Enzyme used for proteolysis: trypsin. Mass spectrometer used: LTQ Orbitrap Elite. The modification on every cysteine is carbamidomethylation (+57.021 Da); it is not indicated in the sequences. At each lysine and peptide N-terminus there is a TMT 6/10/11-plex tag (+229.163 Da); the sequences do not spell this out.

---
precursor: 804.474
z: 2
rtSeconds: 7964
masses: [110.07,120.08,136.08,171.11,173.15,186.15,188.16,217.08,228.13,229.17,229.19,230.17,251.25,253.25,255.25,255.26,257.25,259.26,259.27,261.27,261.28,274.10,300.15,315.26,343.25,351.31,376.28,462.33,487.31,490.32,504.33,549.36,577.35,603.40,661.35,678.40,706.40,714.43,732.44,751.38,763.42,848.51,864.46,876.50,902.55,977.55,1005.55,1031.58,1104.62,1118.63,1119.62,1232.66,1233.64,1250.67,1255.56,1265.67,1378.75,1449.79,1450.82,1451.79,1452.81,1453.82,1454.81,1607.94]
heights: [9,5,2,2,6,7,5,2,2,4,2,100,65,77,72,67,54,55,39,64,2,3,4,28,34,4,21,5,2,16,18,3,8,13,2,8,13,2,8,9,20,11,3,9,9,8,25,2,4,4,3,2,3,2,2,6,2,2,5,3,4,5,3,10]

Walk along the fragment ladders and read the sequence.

The precursor, m/z 804.474 with charge state 2+, has neutral mass 1606.933 Da.

y ladder, starting at 19.018 for water plus a proton, read from the C-terminus:
y1 376.28: +357.26 = K(+229.16)
y2 504.33: +128.05 = Q
y3 603.40: +99.07 = V
y4 732.44: +129.04 = E
y6 902.55: +170.11 = a gap consistent with A + V, or G + L/I
y8 1118.63: +216.08 = a gap consistent with D + T, or E + S
Final y -> MH+: 489.31 = a gap consistent with F + L/I, after taking off the terminal +229.16

b fragments, read from the N-terminus, starting with one proton (1.007):
b1 343.25: +342.24 = L/I with the terminal +229.16
b2 490.32: +147.07 = F
b3 577.35: +87.03 = S
b4 706.40: +129.05 = E
b5 763.42: +57.02 = G
b6 876.50: +113.08 = L/I
b7 1005.55: +129.05 = E
b8 1104.62: +99.07 = V
The last b ion falls 485.31 short of MH+ minus water, which corresponds to a gap consistent with K(+229.16) + Q

This spectrum was matched to LFSEGLEVQK, which has a computed mass of 1606.934 Da. Note that the steps do not separate L from I.

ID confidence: 0.99
Annotation:
- y1 +K, 376.28
- y2 +Q, 504.33
- y3 +V, 603.40
- y4 +E, 732.44
- y6 +GL, 902.55
- y8 +SE, 1118.63
- b1 +L, 343.25
- b2 +F, 490.32
- b3 +S, 577.35
- b4 +E, 706.40
- b5 +G, 763.42
- b6 +L, 876.50
- b7 +E, 1005.55
- b8 +V, 1104.62
- y2-NH3, 487.31
- y4-H2O, 714.43
- a1, 315.26
- a2, 462.33
- a3, 549.36
- a4, 678.40
- a6, 848.51
- a7, 977.55
- p, 1607.94
- SEG internal, 274.10
- EGL internal, 300.15
- immonium F, 120.08
- tag ion, 230.17